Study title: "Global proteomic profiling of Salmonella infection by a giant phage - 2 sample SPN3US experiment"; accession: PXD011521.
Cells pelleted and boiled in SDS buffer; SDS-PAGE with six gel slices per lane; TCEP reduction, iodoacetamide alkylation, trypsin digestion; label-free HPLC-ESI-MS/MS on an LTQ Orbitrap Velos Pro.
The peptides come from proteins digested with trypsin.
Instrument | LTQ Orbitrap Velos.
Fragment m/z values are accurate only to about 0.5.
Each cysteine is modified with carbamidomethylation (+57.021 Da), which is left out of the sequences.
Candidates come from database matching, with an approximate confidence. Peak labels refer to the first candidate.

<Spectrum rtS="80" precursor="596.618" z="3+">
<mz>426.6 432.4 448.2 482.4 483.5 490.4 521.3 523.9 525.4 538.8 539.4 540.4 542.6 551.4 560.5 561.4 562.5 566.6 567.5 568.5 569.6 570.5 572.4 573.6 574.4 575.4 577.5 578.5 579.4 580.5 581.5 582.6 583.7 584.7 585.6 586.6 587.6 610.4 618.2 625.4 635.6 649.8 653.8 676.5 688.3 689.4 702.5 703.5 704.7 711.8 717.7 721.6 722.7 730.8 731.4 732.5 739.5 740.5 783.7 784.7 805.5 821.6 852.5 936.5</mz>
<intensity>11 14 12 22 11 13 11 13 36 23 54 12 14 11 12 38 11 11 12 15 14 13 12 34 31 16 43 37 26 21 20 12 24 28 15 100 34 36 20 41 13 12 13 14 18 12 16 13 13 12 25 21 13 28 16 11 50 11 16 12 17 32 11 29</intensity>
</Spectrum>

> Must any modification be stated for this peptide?
No, none.

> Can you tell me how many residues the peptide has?
The peptide is 16 residues long.

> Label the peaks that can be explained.
ion	m/z
y4	482.4
y5-H2O	521.3
b9++	525.4
y5	539.4
y5 isotope	540.4
b5	561.4
b5 isotope	562.5
y6	610.4
b11++	625.4
b6	676.5
y7	739.5
y7 isotope	740.5
b7	805.5
b15++	821.6
y8	852.5
b8	936.5

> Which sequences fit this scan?
YNAVIDEMLEAGTAYK [secure]

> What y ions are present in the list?
y4, y5, y6, y7 and y8.

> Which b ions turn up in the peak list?
b5, b6, b7, b8, b9, b11 and b15.

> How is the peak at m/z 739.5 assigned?
That peak, m/z 739.5, is y7: the last 7 residues (EAGTAYK), charge 1+.